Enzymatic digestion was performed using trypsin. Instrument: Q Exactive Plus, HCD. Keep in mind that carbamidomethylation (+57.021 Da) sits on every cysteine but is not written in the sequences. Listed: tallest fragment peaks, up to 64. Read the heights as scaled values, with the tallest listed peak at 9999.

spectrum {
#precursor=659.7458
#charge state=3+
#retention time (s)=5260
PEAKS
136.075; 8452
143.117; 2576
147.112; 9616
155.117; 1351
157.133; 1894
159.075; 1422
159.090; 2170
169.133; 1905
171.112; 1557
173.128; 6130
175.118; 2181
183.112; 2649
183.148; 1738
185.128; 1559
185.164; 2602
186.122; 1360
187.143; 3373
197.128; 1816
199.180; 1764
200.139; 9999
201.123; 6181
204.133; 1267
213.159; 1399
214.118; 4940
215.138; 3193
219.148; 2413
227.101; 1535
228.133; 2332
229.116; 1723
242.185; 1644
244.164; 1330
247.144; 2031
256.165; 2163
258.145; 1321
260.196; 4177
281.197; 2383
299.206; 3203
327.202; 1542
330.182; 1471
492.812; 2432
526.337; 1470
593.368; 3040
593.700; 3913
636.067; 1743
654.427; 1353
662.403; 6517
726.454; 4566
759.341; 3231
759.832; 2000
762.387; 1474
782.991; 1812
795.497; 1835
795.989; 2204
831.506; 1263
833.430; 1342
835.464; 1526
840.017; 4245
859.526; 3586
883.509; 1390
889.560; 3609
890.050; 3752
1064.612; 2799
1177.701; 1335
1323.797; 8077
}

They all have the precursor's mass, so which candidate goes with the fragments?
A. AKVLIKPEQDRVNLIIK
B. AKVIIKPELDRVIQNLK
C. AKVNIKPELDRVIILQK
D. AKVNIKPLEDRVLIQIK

Option D, AKVNIKPLEDRVLIQIK. b and y ions matched: 8 for A, 7 for B, 13 for C and 15 for D.

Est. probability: 0.99
Annotation:
- y1, 147.11
- y2, 260.20
- y8^2, 492.81
- y11, 1323.80
- y11^2, 662.40
- y12^2, 726.45
- y13^2, 782.99
- y14^2, 840.02
- y15^2, 889.56
- y15^3, 593.37
- y16^3, 636.07
- b2, 200.14
- b3, 299.21
- b5, 526.34
- b6, 654.43
- b14^2, 795.50
- b15^2, 859.53
- y2-H2O, 242.19
- y14-NH3^2, 831.51
- b2-NH3, 183.11
- b3-H2O, 281.20
- VNI internal, 327.20
- y15^3 M+1, 593.70